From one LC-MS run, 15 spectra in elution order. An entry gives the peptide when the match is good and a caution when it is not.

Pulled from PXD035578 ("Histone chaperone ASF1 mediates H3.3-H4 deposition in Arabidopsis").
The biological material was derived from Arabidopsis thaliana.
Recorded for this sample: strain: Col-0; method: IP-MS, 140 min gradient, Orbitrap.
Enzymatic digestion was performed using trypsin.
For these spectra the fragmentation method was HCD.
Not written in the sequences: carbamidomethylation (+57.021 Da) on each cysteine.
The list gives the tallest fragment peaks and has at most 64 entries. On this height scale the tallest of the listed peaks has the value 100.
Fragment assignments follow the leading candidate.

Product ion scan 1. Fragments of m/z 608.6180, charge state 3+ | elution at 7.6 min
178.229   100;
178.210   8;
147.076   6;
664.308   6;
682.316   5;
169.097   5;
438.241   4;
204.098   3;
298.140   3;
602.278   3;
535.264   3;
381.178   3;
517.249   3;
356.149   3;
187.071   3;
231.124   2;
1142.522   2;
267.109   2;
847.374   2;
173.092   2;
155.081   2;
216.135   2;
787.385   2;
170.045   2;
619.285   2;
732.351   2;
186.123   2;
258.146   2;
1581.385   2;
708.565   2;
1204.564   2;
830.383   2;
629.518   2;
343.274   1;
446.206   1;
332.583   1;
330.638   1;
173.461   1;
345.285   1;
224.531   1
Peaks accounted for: 147.076 (y1 +Q) | 204.098 (y2 +G) | 602.278 (y6) | 787.385 (y8 +GK) | 1142.522 (y11 +PEE) | 682.316 (b6) | 187.071 (y2-NH3) | 535.264 (b5-H2O) | 664.308 (b6-H2O) | 381.178 (b7-H2O 2+) | 1204.564 (b11-H2O) | 830.383 (b16-H2O 2+) | 173.092 (a2) | 298.140 (internal-PAE)
Proposed sequence: EASKHEPEEGKPAETGQ
Confidence in the match: 90%
Molecular formula: C75H118N22O31
Source protein: 14-3-3-like protein GF14 nu (GRF7, Q96300)
Order not shown by the fragments: E1-E6, P7-E9, G10-K11, P12-T15

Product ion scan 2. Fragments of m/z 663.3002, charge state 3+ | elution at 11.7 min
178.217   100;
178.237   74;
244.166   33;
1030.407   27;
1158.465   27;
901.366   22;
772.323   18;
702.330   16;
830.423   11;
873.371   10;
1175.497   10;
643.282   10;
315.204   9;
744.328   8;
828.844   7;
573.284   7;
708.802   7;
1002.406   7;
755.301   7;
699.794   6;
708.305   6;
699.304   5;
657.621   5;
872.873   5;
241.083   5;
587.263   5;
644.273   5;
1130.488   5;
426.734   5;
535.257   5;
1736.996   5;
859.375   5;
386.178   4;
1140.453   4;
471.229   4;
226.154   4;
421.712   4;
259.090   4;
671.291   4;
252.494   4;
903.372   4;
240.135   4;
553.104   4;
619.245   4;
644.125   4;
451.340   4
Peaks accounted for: 244.166 (y2 +PK) | 315.204 (y3 +A) | 573.284 (y5 +EE) | 702.330 (y6 +E) | 830.423 (y7 +K) | 386.178 (b3 +NDR) | 643.282 (b5 +EQ) | 772.323 (b6 +E) | 901.366 (b7 +E) | 1030.407 (b8 +E) | 1158.465 (b9 +Q) | 708.305 (b11 2+ +KE) | 872.873 (b14 2+ +EEA) | 226.154 (y2-H2O) | 471.229 (y8-NH3 2+) | 535.257 (y9-H2O 2+) | 755.301 (b6-NH3) | 1140.453 (b9-H2O) | 699.304 (b11-H2O 2+) | 699.794 (b11-NH3 2+) | 744.328 (a6) | 873.371 (a7) | 1002.406 (a8) | 657.621 (precursor-NH3 3+) | 241.083 (internal-EE-H2O) | 259.090 (internal-EE) | 708.802 (b11 2+ M+1)
Proposed sequence: NDREQEEEQKEEEAPK
Confidence in the match: 99%
Molecular formula: C79H126N24O36
Order not shown by the fragments: N1-R3, E4-Q5, P15-K16

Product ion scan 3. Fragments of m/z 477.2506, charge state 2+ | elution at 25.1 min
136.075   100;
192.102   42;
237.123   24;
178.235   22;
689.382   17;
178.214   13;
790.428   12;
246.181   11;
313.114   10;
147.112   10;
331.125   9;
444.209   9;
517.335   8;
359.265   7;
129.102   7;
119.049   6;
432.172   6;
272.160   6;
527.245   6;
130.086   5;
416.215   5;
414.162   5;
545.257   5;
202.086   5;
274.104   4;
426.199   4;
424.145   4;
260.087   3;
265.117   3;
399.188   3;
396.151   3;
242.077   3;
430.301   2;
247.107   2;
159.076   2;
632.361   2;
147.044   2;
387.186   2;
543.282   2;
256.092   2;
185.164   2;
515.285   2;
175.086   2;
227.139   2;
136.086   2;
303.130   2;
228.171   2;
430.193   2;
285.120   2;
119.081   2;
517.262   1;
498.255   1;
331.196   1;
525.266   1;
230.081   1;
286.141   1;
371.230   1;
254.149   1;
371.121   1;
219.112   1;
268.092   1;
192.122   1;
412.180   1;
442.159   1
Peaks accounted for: 147.112 (y1 +K) | 246.181 (y2 +V) | 359.265 (y3 +L) | 430.301 (y4 +A) | 517.335 (y5 +S) | 632.361 (y6 +D) | 689.382 (y7 +G) | 790.428 (y8 +T) | 265.117 (b2 +YT) | 129.102 (y1-H2O) | 130.086 (y1-NH3) | 228.171 (y2-H2O) | 247.107 (b2-H2O) | 237.123 (a2) | 159.076 (internal-TG) | 242.077 (internal-GDS-H2O) | 254.149 (internal-SAL-H2O) | 256.092 (internal-TGD-H2O) | 260.087 (internal-GDS) | 272.160 (internal-SAL) | 274.104 (internal-TGD) | 331.125 (internal-GDSA) | 371.230 (internal-SALV) | 387.186 (internal-DSAL) | 136.075 (immonium Y)
Proposed sequence: YTGDSALVK
Confidence in the match: 99%
Molecular formula: C42H68N10O15
Order not shown by the fragments: none

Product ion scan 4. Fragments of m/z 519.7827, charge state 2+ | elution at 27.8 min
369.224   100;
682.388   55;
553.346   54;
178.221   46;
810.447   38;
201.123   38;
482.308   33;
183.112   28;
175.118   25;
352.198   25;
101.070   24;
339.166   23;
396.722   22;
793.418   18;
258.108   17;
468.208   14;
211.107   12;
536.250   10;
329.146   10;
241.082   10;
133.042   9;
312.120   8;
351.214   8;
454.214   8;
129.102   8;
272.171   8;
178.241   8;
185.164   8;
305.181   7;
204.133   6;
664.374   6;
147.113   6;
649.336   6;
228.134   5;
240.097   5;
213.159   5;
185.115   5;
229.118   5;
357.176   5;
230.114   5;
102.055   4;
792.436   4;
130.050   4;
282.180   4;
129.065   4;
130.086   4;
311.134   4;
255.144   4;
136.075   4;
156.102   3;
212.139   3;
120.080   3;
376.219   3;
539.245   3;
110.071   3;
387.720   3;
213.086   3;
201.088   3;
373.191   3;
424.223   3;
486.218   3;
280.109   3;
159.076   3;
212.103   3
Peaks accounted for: 175.118 (y1 +R) | 272.171 (y2 +P) | 369.224 (y3 +P) | 482.308 (y4 +L) | 553.346 (y5 +A) | 682.388 (y6 +E) | 810.447 (y7 +Q) | 229.118 (b2 +EV) | 357.176 (b3 +Q) | 486.218 (b4 +E) | 255.144 (y2-NH3) | 351.214 (y3-H2O) | 352.198 (y3-NH3) | 664.374 (y6-H2O) | 792.436 (y7-H2O) | 793.418 (y7-NH3) | 396.722 (y7-H2O 2+) | 211.107 (b2-H2O) | 339.166 (b3-H2O) | 468.208 (b4-H2O) | 539.245 (b5-H2O) | 102.055 (a1) | 201.123 (a2) | 201.088 (internal-EA) | 228.134 (internal-VQ) | 230.114 (internal-QE-CO) | 240.097 (internal-QE-H2O) | 258.108 (internal-QE) | 282.180 (internal-ALP) | 311.134 (internal-QEA-H2O) | 329.146 (internal-QEA) | 101.070 (immonium Q)
Proposed sequence: EVQEALPPR
Confidence in the match: 99%
Molecular formula: C45H75N13O15
Order not shown by the fragments: E1-V2

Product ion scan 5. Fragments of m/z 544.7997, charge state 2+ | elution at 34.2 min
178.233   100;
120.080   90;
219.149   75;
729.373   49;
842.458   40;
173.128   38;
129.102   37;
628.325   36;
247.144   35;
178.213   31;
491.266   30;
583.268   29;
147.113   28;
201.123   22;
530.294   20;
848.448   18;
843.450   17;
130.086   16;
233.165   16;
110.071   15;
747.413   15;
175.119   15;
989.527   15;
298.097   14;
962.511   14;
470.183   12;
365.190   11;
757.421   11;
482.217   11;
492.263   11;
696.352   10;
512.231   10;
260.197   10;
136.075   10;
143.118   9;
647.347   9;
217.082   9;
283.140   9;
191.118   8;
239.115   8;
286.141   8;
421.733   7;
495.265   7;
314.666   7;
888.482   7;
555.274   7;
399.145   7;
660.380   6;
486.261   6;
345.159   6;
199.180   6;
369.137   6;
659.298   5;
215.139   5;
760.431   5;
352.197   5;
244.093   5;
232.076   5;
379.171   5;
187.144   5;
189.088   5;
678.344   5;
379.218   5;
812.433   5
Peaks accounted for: 147.113 (y1 +K) | 260.197 (y2 +L) | 491.266 (y4 +CA) | 628.325 (y5 +H) | 314.666 (y5 2+) | 729.373 (y6 +T) | 365.190 (y6 2+) | 842.458 (y7 +L) | 421.733 (y7 2+) | 989.527 (y8 +F) | 495.265 (y8 2+) | 247.144 (b2 +VF) | 129.102 (y1-H2O) | 130.086 (y1-NH3) | 486.261 (y8-H2O 2+) | 219.149 (a2) | 187.144 (internal-LT-CO) | 215.139 (internal-LT) | 232.076 (internal-CA) | 239.115 (internal-TH) | 298.097 (internal-HC) | 345.159 (internal-CAL) | 352.197 (internal-LTH) | 369.137 (internal-HCA) | 399.145 (internal-THC) | 470.183 (internal-THCA) | 482.217 (internal-HCAL) | 512.231 (internal-LTHC) | 110.071 (immonium H) | 120.080 (immonium F)
Proposed sequence: VFLTHCALK
Confidence in the match: 99%
Molecular formula: C50H81N13O12S
Order not shown by the fragments: C6-A7

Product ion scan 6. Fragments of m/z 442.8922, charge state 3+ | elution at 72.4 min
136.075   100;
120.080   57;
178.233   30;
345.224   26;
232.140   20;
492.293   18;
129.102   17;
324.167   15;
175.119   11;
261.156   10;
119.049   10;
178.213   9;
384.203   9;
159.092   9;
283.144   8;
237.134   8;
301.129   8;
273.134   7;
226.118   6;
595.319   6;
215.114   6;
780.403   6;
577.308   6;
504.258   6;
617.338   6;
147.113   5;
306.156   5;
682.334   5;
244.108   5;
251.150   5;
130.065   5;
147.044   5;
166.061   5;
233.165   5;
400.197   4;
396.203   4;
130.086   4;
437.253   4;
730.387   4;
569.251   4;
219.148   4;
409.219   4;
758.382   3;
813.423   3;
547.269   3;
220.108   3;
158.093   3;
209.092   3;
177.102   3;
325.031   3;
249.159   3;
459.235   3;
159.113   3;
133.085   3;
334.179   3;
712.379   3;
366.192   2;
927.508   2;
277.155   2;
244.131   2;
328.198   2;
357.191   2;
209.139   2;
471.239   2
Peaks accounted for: 147.113 (y1 +K) | 261.156 (y2 +N) | 504.258 (y4 +GW) | 617.338 (y5 +L) | 780.403 (y6 +Y) | 459.235 (y7 2+ +H) | 547.269 (b4) | 129.102 (y1-H2O) | 130.086 (y1-NH3) | 244.131 (y2-NH3) | 283.144 (a2) | 357.191 (internal-LGW) | 384.203 (internal-FVH) | 400.197 (internal-VHY) | 120.080 (immonium F) | 136.075 (immonium Y) | 159.092 (immonium W)
Proposed sequence: YFVHYLGWNK
Confidence in the match: 99%
Molecular formula: C67H87N15O14
Order not shown by the fragments: Y1-V3, G7-W8

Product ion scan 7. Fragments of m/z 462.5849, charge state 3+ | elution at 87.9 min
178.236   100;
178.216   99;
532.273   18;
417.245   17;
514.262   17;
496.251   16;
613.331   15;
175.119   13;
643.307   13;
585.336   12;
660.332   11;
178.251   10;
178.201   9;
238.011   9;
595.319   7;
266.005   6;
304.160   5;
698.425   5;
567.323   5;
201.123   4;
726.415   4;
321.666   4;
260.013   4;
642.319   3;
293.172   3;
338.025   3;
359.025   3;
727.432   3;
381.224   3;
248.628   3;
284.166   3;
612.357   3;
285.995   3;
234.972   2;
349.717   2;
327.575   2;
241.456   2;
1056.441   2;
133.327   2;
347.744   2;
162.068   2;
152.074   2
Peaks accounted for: 175.119 (y1 +R) | 304.160 (y2 +E) | 417.245 (y3 +L) | 532.273 (y4 +D) | 660.332 (y5 +Q) | 514.262 (b4) | 613.331 (b5 +V) | 726.415 (b6 +L) | 642.319 (y5-H2O) | 643.307 (y5-NH3) | 321.666 (y5-H2O 2+) | 381.224 (b3-H2O) | 496.251 (b4-H2O) | 248.628 (b4-H2O 2+) | 595.319 (b5-H2O) | 585.336 (a5) | 698.425 (a6)
Proposed sequence: ELRDVLQDLER
Confidence in the match: 99%
Molecular formula: C58H100N18O21
Order not shown by the fragments: E1-D4

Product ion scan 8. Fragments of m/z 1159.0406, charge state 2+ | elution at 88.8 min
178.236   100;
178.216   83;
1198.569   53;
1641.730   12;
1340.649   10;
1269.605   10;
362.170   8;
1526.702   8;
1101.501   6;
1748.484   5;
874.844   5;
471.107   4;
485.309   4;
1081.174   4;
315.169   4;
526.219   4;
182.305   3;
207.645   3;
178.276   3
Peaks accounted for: 1198.569 (y10) | 1269.605 (y11 +A) | 1340.649 (y12 +A) | 1526.702 (y14 +GE) | 1641.730 (y15 +D) | 362.170 (b3 +VFD)
Proposed sequence: VFDWKDGEAAPPVCLEACPR
Confidence in the match: 90%
Molecular formula: C102H153N27O31S2
Order not shown by the fragments: V1-D3, W4-K5, G7-E8, P11-R20

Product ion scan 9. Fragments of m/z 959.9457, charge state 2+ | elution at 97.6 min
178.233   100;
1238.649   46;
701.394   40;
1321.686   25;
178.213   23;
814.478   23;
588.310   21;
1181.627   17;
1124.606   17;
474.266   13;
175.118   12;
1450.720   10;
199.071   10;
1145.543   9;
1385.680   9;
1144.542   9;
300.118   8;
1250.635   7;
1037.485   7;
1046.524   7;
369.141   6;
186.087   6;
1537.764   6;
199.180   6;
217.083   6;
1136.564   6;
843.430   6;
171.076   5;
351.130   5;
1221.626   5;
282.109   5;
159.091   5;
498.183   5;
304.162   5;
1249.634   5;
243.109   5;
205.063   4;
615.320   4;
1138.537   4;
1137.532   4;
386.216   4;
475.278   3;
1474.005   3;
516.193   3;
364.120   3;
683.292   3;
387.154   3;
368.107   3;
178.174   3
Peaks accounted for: 175.118 (y1 +R) | 304.162 (y2 +E) | 474.266 (y4 +GI) | 588.310 (y5 +N) | 701.394 (y6 +L) | 814.478 (y7 +I) | 1124.606 (y9 +YF) | 1181.627 (y10 +G) | 1238.649 (y11 +G) | 1385.680 (y12 +M(+15.99)) | 217.083 (b2 +ES) | 1221.626 (y11-NH3) | 1321.686 (y12-CH4SO) | 1537.764 (y14-CH4SO) | 199.071 (b2-H2O) | 300.118 (b3-H2O) | 387.154 (b4-H2O) | 516.193 (b5-H2O) | 205.063 (internal-M(+15.99)G)
Proposed sequence: ESTSEM(+15.99)GGYFILNGIER
Confidence in the match: 99%
Molecular formula: C82H127N21O30S
Order not shown by the fragments: E1-S2, T3-E5, Y9-F10, G14-I15

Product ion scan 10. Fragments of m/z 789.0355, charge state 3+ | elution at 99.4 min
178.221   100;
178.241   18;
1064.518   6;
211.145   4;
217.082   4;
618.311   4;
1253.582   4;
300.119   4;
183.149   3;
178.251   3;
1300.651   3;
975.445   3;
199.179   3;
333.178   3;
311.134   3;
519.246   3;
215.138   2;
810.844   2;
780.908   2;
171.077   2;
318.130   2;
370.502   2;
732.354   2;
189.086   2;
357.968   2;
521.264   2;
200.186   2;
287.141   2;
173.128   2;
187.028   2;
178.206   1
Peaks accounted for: 333.178 (y3 +GEK) | 519.246 (y5 +AD) | 618.311 (y6 +V) | 1064.518 (y10) | 1300.651 (y12 +HV) | 217.082 (b2 +TD) | 318.130 (b3 +T) | 300.119 (b3-H2O) | 189.086 (a2)
Proposed sequence: TDTVDNNFSAHVAFLDVADGEK
Confidence in the match: 90%
Molecular formula: C102H153N27O38
Order not shown by the fragments: T1-D2, V4-A10, H11-V12, A13-D16, A18-D19, G20-K22

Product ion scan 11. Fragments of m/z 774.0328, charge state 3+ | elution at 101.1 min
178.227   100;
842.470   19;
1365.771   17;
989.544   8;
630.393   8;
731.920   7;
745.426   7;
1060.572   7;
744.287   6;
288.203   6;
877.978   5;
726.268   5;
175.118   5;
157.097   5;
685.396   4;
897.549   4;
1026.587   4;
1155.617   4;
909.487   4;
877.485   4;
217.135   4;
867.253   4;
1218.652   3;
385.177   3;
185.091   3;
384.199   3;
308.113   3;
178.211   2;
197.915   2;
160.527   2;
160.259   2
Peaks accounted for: 175.118 (y1 +R) | 630.393 (y6) | 745.426 (y7 +D) | 842.470 (y8 +P) | 989.544 (y9 +F) | 1060.572 (y10 +A) | 1218.652 (y12 +SA) | 744.287 (b6) | 726.268 (b6-H2O)
Proposed sequence: EVSHMCPFNSAAFPDSLAIAR
Confidence in the match: 90%
Molecular formula: C101H154N28O31S2
Order not shown by the fragments: E1-C6, P7-N9, S10-A11, S16-A20

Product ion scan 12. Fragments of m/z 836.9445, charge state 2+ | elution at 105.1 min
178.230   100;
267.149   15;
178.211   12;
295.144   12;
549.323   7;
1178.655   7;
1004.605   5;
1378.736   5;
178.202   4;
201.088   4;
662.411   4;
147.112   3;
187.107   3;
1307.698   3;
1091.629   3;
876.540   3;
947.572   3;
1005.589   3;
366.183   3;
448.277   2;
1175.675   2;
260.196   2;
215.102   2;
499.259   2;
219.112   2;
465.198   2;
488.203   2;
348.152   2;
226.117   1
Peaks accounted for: 147.112 (y1 +K) | 260.196 (y2 +L) | 448.277 (y4 +ST) | 549.323 (y5 +T) | 662.411 (y6 +L) | 876.540 (y8 +TL) | 947.572 (y9 +A) | 1004.605 (y10 +G) | 1091.629 (y11 +S) | 1178.655 (y12 +S) | 1307.698 (y13 +E) | 1378.736 (y14 +A) | 295.144 (b2 +FF) | 366.183 (b3 +A) | 267.149 (a2) | 348.152 (internal-FAE)
Proposed sequence: FFAESSGATLLTSTLK
Confidence in the match: 99%
Molecular formula: C76H121N17O25
Order not shown by the fragments: T9-L10, S13-T14

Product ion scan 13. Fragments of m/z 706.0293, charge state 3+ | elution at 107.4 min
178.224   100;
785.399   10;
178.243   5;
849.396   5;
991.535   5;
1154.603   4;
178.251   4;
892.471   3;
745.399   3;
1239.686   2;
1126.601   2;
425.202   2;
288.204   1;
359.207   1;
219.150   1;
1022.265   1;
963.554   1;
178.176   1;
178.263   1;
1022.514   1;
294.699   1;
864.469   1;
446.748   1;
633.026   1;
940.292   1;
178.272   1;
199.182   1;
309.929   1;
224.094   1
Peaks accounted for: 288.204 (y2 +LR) | 849.396 (y7) | 425.202 (y7 2+) | 745.399 (b6) | 892.471 (b7 +F) | 991.535 (b8 +V) | 1154.603 (b9 +Y) | 785.399 (y7-CH4SO) | 864.469 (a7) | 1126.601 (a9)
Proposed sequence: TYRQPVFVYIPM(+15.99)MGELR
Confidence in the match: 50%
Close rivals: TYRQPVFVYIPMM(+15.99)GELR (35%)
The fragments leave the site open.

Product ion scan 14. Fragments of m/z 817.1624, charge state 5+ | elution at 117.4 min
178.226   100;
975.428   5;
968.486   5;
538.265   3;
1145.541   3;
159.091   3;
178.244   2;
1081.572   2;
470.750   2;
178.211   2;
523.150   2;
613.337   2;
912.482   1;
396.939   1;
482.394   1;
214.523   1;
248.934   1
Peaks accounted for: 613.337 (y5) | 975.428 (y8 +SCD) | 1145.541 (y10 +GI) | 538.265 (b5) | 968.486 (b9) | 1081.572 (b10 +I) | 159.091 (immonium W)
Proposed sequence: SALHEPYLGIFNSWTGQDCCHNWYGISCDSLTHR
Confidence in the match: 60%

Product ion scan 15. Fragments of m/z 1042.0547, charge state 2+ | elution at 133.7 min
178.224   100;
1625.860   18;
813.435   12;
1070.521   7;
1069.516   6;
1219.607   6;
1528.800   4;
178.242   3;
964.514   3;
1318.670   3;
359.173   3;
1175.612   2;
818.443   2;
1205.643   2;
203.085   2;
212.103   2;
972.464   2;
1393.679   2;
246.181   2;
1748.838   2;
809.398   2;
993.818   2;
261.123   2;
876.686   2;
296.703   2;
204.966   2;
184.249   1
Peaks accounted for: 818.443 (y8) | 1219.607 (y11 +WSQ) | 1318.670 (y12 +V) | 1528.800 (y14 +PL) | 1625.860 (y15 +P) | 813.435 (y15 2+) | 203.085 (b2 +AM) | 359.173 (b4 +VG)
Proposed sequence: AMVGVPPLVWSQTLEAAASR
Confidence in the match: 90%
Molecular formula: C93H151N25O27S
Order not shown by the fragments: A1-M2, V3-G4, P7-L8, W10-Q12, T13-R20